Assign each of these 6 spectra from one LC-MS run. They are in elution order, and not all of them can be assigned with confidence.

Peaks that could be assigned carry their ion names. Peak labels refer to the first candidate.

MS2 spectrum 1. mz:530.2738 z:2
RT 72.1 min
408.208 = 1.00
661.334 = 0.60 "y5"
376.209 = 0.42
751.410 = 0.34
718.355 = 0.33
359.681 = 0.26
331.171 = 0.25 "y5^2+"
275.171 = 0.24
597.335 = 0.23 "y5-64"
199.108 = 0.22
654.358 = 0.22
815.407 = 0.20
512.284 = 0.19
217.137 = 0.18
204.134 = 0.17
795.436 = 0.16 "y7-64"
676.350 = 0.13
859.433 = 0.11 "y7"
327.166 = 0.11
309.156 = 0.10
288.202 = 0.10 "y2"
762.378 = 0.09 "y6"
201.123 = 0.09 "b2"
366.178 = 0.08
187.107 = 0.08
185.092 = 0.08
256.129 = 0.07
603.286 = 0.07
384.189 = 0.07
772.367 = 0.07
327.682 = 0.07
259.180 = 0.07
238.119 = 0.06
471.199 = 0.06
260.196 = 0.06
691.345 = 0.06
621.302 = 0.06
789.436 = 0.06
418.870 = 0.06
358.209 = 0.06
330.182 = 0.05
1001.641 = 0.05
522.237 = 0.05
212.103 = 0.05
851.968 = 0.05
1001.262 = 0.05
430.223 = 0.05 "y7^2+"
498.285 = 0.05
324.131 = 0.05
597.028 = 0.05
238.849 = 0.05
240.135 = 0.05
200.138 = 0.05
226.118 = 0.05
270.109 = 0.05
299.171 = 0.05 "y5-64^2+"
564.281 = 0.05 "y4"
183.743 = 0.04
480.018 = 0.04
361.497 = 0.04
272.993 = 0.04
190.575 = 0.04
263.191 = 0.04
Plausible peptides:
1. LSPTPEM(ox)IR (90%)

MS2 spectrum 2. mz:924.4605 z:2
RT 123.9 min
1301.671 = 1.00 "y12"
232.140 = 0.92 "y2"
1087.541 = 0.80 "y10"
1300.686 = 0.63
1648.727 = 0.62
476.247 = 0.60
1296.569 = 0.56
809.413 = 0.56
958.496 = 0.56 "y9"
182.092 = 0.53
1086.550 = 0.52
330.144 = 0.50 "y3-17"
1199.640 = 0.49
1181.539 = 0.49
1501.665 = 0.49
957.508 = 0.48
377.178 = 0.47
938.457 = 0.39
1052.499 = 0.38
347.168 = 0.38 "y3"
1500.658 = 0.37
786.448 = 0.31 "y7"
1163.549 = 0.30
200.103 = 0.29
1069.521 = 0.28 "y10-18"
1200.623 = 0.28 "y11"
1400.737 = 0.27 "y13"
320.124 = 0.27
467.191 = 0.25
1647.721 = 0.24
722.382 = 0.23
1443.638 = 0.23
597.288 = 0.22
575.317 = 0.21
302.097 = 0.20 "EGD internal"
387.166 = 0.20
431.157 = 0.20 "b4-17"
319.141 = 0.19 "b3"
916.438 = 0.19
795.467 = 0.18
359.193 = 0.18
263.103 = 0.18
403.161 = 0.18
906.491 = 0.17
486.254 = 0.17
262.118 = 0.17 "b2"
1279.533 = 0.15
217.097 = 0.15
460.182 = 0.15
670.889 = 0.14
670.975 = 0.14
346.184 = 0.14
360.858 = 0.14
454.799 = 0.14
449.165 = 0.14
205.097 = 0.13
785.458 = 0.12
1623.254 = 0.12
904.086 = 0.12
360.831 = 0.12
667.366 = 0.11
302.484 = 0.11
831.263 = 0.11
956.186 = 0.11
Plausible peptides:
1. FNGEVTIEGDNLIVN(deam)GR (90%)

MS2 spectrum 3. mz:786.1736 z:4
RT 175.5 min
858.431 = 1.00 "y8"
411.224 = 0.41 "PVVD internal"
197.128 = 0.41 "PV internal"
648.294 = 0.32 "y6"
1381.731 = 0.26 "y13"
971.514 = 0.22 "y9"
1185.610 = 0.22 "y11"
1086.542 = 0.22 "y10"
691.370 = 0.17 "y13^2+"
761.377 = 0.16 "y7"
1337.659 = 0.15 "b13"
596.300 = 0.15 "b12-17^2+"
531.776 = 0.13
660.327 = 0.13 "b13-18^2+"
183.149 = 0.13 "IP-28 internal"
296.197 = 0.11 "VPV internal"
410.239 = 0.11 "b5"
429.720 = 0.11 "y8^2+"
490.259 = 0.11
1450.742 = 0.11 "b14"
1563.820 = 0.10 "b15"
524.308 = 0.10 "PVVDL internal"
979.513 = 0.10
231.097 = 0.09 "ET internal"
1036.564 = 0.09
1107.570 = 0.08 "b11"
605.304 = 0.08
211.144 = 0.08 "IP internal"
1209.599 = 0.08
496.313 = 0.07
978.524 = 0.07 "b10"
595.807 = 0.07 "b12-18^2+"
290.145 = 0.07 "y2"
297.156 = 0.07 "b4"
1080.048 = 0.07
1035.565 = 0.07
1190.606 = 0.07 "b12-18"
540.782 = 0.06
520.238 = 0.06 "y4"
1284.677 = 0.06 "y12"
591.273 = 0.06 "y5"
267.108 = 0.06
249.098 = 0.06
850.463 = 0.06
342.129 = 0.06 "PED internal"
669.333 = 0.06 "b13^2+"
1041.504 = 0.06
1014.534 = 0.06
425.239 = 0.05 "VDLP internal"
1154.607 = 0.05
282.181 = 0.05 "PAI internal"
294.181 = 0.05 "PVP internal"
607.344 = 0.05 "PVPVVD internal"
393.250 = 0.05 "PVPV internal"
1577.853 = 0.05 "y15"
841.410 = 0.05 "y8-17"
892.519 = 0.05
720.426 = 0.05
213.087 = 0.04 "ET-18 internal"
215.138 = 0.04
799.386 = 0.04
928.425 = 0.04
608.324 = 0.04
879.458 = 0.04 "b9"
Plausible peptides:
1. GAPAIKPEDVETELIPVPVVDLPLGATEDR with an M+1 precursor (99%)

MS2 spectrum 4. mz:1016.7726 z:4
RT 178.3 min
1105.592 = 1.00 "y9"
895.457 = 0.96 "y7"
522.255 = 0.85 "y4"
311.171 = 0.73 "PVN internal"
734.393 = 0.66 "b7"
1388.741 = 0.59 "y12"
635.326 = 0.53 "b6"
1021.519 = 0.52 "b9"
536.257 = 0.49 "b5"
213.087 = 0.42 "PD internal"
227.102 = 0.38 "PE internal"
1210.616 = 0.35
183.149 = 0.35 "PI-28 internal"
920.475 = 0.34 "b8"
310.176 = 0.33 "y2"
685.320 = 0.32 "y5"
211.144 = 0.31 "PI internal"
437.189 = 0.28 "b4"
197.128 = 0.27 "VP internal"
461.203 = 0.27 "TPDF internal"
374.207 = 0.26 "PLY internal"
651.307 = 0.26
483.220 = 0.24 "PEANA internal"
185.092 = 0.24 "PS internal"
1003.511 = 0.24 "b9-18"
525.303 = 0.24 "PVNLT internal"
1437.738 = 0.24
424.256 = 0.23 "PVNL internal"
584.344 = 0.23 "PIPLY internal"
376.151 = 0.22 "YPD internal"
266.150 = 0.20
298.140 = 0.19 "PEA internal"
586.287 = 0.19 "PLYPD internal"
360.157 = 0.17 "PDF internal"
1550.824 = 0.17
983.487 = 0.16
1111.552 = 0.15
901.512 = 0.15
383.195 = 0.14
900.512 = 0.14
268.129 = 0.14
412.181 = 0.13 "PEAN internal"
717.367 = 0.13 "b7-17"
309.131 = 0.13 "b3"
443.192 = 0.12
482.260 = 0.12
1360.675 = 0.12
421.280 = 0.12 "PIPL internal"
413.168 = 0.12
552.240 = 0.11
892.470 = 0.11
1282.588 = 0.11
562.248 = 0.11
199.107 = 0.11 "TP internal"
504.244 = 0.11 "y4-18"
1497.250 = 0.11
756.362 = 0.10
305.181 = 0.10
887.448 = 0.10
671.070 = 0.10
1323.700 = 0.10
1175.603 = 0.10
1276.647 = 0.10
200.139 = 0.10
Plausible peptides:
1. NGHQVVVWTPDFTPEANASVPVNLTPSVPIPLYPDYK with an M+2 precursor (80%)
2. other (20%)

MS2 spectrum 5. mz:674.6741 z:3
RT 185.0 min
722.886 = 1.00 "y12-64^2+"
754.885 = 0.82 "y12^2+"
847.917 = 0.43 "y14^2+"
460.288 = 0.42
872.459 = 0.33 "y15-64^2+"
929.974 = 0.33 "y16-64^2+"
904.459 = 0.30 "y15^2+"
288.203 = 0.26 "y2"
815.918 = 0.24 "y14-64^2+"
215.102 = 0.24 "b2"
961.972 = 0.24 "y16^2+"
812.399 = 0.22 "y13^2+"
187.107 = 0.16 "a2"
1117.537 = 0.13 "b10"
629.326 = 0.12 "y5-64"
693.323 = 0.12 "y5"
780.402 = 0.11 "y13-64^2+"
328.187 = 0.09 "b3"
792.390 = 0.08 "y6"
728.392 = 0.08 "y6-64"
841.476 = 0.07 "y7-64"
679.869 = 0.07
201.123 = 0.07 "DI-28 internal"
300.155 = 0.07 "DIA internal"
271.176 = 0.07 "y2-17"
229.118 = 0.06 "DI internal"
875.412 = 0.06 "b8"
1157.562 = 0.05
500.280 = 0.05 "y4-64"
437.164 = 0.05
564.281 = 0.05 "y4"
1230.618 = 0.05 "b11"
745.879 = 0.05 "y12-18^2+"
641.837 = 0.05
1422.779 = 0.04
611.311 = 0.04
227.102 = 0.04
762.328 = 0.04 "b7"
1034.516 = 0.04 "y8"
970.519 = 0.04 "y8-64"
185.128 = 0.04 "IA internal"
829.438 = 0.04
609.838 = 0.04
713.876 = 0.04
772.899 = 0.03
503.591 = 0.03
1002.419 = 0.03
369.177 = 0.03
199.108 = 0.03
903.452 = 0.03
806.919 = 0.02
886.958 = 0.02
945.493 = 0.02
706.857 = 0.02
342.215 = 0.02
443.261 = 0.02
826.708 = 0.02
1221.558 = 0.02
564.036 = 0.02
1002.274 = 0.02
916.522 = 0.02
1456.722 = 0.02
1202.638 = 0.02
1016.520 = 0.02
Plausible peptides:
1. VDIADPELLELVEM(ox)ELR, carrying a sodium ion in place of a proton (+21.982 Da) at an undetermined site (90%)

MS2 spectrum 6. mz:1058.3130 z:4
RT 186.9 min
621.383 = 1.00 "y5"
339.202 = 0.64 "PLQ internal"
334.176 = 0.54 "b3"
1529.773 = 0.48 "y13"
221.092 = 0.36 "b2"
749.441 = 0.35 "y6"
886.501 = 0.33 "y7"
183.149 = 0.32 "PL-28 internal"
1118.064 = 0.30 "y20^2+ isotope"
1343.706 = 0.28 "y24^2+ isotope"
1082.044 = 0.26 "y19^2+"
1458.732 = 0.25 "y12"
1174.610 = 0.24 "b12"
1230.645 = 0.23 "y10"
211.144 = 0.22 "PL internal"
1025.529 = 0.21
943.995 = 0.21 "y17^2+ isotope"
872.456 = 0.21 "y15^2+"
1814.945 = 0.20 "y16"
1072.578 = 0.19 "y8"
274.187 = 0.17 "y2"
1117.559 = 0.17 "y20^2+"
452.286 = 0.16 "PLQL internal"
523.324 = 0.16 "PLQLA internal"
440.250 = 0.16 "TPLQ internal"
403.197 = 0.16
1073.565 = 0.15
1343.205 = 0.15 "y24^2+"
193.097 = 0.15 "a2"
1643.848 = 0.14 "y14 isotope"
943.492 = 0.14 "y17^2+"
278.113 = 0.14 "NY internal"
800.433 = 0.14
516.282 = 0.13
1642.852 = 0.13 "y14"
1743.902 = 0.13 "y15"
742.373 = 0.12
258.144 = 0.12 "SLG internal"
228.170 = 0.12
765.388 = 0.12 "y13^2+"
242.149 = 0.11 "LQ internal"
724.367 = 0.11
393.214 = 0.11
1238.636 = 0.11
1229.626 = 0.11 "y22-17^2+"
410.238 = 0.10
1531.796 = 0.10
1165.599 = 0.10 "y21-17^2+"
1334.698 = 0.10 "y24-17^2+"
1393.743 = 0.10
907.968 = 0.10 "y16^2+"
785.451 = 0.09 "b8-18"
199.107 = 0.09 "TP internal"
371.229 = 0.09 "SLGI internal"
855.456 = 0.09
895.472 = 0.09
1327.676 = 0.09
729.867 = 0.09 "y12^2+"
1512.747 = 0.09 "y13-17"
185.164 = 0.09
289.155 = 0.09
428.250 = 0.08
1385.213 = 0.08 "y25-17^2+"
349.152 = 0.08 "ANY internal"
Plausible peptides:
1. GYLVSLGIGQGELGVTPLQLANYAATIANNGTWHQPHIVR with an M+1 precursor (90%)

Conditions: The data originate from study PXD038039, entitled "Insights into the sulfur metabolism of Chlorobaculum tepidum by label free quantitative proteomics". Sample species: Chlorobaculum tepidum TLS. Conditions of this sample: material: whole cell lysate; time: 20 hours post incubation. Peptides were generated by digestion with trypsin. Fragmentation method: HCD.